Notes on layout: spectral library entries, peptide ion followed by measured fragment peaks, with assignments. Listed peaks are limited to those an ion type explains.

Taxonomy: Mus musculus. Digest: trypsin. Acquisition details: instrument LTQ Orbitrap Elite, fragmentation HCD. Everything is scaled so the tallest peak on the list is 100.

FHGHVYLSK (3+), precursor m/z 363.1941
120.081 100 immonium F
129.102 42 y(1)-H2O+
130.086 21 y(1)-NH3+
136.076 60 immonium Y
147.113 26 y(1)+
167.093 14 internal HG-CO
173.128 3 internal LS-CO
195.088 28 internal HG
201.123 6 internal LS
209.139 3 internal HV-CO
216.134 16 y(2)-H2O+
217.117 2 y(2)-NH3+
234.145 58 y(2)+
235.145 12 internal VY-CO
237.134 3 internal HV
240.111 9 b(4)++
249.159 10 internal YL-CO
257.139 9 a(2)+
263.139 6 internal VY
277.153 6 internal YL
285.134 25 b(2)+
289.645 3 b(5)++
294.155 12 internal GHV
314.172 12 y(8)+++
324.144 2 b(3)-H2O+
329.218 2 y(3)-H2O+
332.146 14 internal HGH
342.157 9 b(3)+
347.228 21 y(3)+
371.178 7 b(6)++
373.713 3 y(6)++
402.224 8 y(7)++
431.214 15 internal HGHV
451.219 11 a(4)+
457.219 6 internal GHVY
461.206 3 b(4)-H2O+
470.753 9 y(8)++
479.215 24 b(4)+
492.281 2 y(4)-H2O+
510.292 24 y(4)+
550.284 7 a(5)+
578.280 13 b(5)+
609.360 7 y(5)+
713.353 2 a(6)+
741.347 5 b(6)+
746.424 2 y(6)+
803.438 3 y(7)+
Confidence in the match: confident

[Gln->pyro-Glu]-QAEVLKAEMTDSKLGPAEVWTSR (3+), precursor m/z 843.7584
159.092 4 immonium W
175.119 7 y(1)+
183.077 4 b(2)+
198.124 4 internal SK-H2O
201.123 4 internal EV-CO
216.134 18 internal SK
229.118 5 internal EV
242.186 12 internal LK
312.119 22 b(3)+
363.200 6 y(3)+
383.192 30 a(4)+
411.187 53 b(4)+
473.245 10 y(8)++
524.271 14 b(5)+
549.277 12 y(4)+
622.343 6 y(11)++
631.317 4 y(5)-NH3+
648.346 15 y(5)+
665.859 17 y(12)++
705.397 4 b(7)-H2O+
723.404 10 b(7)+
755.385 12 b(14)-H2O++
764.395 11 b(14)++
777.385 10 y(6)+
792.900 8 b(15)++
839.416 5 y(15)++
848.426 8 y(7)+
852.446 10 b(8)+
903.936 5 y(16)++
939.457 18 y(17)++
945.478 49 y(8)+
983.482 4 b(9)+
984.485 5 y(9)-H2O+
994.507 9 y(18)-H2O++
1002.500 100 y(9)+
1060.049 6 y(19)++
1060.549 8 y(19)++ M+1
1115.583 46 y(10)+
1199.561 14 b(11)+
1268.582 3 b(12)-H2O+
1286.598 6 b(12)+
1330.714 3 y(12)+
1414.684 6 b(13)+
Confidence in the match: confident

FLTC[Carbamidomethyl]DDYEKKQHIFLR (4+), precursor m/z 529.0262
120.083 100 immonium F
133.044 3 immonium C(cam)
136.078 35 immonium Y
157.110 2 y(1)-H2O+
175.121 12 y(1)+
187.146 5 internal LT-CO
215.142 3 internal LT
233.168 54 a(2)+
234.093 7 internal TC[Carbamidomethyl]-CO
261.163 9 b(2)+
262.089 11 internal TC[Carbamidomethyl]
276.068 2 internal C[Carbamidomethyl]D
343.216 6 y(5)++
377.120 2 internal TC[Carbamidomethyl]D
391.097 3 internal C[Carbamidomethyl]DD
435.277 24 y(3)+
454.602 2 y(10)+++
535.343 12 y(8)++
548.363 15 y(4)+
584.631 16 y(13)+++
590.859 3 y(9)-H2O++
599.866 3 y(9)++
618.316 15 y(14)+++
618.647 24 y(14)+++ M+1
681.397 12 y(10)++
685.422 17 y(5)+
738.914 13 y(11)++
787.916 7 y(12)-NH3++
796.425 37 y(12)++
813.487 14 y(6)+
867.436 3 y(13)-H2O++
876.442 13 y(13)++
876.941 20 y(13)++ M+1
926.976 2 y(14)++
941.578 11 y(7)+
1069.671 2 y(8)+
Confidence in the match: fairly confident

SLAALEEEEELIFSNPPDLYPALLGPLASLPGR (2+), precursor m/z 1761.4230
175.118 11 y(1)+
241.080 6 internal EE-H2O
243.132 4 internal LE
259.090 10 internal EE
272.159 7 b(3)+
310.140 3 internal PPD
312.164 8 y(3)-NH3+
314.169 3 internal ALE
325.186 10 b(4)-H2O+
329.191 100 y(3)+
343.194 10 b(4)+
370.123 6 internal EEE-H2O
372.176 7 internal LEE
388.134 7 internal EEE
428.285 2 a(5)+
438.268 10 b(5)-H2O+
442.275 20 y(4)+
456.282 8 b(5)+
501.219 3 internal LEEE
517.173 3 internal EEEE
529.307 28 y(5)+
567.312 16 b(6)-H2O+
585.321 12 b(6)+
586.289 9 internal PPDLY
600.345 11 y(6)+
696.350 10 b(7)-H2O+
714.362 14 b(7)+
810.480 25 y(8)+
825.393 11 b(8)-H2O+
843.410 15 b(8)+
867.501 66 y(9)+
924.026 3 y(18)++
954.436 9 b(9)-H2O+
972.450 17 b(9)+
980.579 32 y(10)+
1073.497 2 a(10)+
1083.474 23 b(10)-H2O+
1093.673 10 y(11)+
1101.489 47 b(10)+
1196.562 19 b(11)-H2O+
1214.570 34 b(11)+
1261.753 75 y(13)+
1309.649 7 b(12)-H2O+
1327.653 12 b(12)+
1424.820 20 y(14)+
1474.709 3 b(13)+
1537.911 13 y(15)+
1652.928 9 y(16)+
1749.995 10 y(17)+
1847.030 86 y(18)+
1961.104 15 y(19)+
2048.111 13 y(20)+
2195.158 19 y(21)+
2308.262 3 y(22)+
Confidence in the match: confident